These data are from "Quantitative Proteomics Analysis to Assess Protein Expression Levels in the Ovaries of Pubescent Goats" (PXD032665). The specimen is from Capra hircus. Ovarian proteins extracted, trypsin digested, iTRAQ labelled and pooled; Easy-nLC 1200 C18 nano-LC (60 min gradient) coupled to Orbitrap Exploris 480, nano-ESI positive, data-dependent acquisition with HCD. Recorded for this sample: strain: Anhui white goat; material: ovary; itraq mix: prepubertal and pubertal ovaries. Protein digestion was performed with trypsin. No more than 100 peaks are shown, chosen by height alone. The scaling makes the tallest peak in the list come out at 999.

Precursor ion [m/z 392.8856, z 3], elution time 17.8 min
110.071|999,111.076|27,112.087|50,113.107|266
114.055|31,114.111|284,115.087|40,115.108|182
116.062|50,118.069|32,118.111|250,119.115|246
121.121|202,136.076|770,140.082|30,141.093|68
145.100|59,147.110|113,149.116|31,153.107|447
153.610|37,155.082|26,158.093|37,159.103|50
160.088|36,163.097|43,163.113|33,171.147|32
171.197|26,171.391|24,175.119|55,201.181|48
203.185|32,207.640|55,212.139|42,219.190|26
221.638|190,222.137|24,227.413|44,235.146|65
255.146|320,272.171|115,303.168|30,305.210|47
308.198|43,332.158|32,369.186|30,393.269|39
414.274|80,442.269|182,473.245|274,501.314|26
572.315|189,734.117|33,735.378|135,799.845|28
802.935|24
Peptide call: (+304.21)-HYVSNPR [very likely]
Modified residues: an iTRAQ 8-plex tag on the N-terminus
Elemental formula: C45[13C]7H81N16[15N]O14
Monoisotopic mass: 1175.6354 Da
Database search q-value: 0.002
Labelled peaks:
- 175.119: y1+
- 272.171: y2+
- 473.245: y4+
- 572.315: y5+
- 735.378: y6+
- 442.269: b1+
- 221.638: b1++
- 303.168: b2++
- 158.093: y1-NH3+
- 255.146: y2-NH3+
- 369.186: y3-NH3+
- 414.274: a1+
- 110.071: immonium H
- 112.087: immonium R-NH3
- 136.076: immonium Y
- 305.210: whole tag
- 113.107: reporter ion
- 114.111: reporter ion
- 115.108: reporter ion
- 118.111: reporter ion
- 119.115: reporter ion
- 121.121: reporter ion
- 111.076: immonium H 13C
- 222.137: b1++ 13C